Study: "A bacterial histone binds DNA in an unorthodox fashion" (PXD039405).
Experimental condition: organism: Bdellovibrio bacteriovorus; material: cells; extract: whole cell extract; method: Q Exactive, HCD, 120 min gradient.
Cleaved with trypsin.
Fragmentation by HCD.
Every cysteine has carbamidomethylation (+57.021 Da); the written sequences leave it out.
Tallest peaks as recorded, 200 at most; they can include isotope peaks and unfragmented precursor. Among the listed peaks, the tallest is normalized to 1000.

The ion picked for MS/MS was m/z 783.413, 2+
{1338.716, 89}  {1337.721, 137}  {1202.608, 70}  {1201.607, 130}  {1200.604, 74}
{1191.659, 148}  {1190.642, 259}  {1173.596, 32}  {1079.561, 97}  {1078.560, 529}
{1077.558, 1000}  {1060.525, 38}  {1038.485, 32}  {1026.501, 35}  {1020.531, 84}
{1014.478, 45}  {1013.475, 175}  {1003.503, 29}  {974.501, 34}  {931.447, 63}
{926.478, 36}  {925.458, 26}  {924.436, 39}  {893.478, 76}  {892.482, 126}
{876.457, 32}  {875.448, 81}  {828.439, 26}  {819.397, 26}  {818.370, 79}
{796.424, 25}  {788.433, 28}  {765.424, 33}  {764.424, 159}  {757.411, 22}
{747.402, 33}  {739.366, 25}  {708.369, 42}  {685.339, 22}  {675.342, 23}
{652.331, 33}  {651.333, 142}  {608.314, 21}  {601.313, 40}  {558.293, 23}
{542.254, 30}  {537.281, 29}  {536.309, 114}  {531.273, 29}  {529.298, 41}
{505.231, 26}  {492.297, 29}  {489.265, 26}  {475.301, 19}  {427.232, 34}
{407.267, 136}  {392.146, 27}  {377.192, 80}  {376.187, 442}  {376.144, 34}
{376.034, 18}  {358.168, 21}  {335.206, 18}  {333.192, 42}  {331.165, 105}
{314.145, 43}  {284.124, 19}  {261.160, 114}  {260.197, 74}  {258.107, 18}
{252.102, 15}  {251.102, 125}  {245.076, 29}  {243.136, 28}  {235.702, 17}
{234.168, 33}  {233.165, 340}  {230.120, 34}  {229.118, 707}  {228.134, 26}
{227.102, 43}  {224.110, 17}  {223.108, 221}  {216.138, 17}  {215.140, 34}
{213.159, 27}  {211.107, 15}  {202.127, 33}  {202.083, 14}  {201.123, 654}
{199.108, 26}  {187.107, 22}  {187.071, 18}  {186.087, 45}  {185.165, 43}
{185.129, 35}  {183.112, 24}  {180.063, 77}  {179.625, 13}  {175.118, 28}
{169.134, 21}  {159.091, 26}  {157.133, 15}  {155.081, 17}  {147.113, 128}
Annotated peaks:
y1 147.113
y2 260.197
y3 407.267
y4 536.309
y5 651.333
y6 764.424
y7 892.482
y8 1020.531
y9 1077.558
y10 1190.642
y11 1337.721
b2 229.118
b3 376.187
b4 489.265
y6-NH3 747.402
y7-NH3 875.448
y8-NH3 1003.503
y9-NH3 1060.525
y10-NH3 1173.596
b2-H2O 211.107
a2 201.123
GQ internal 186.087
IF-CO internal 233.165
DE internal 245.076
IF internal 261.160
GQQ internal 314.145
DEF internal 392.146
IGQQ internal 427.232
LDEF internal 505.231
a2 isotope 202.127
b2 isotope 230.120
IF-CO internal isotope 234.168
b3 isotope 377.192
y5 isotope 652.331
y6 isotope 765.424
y7-NH3 isotope 876.457
y7 isotope 893.478
y9 isotope 1078.560
y9 2nd isotope 1079.561
y11 isotope 1338.716
Best hit: DIFIGQQLDEFIK, probability 99%
Mods: none
Monoisotopic mass: 1564.8137 Da
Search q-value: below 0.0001
Source protein: Uncharacterized protein (Bd2681, Q6MJT7)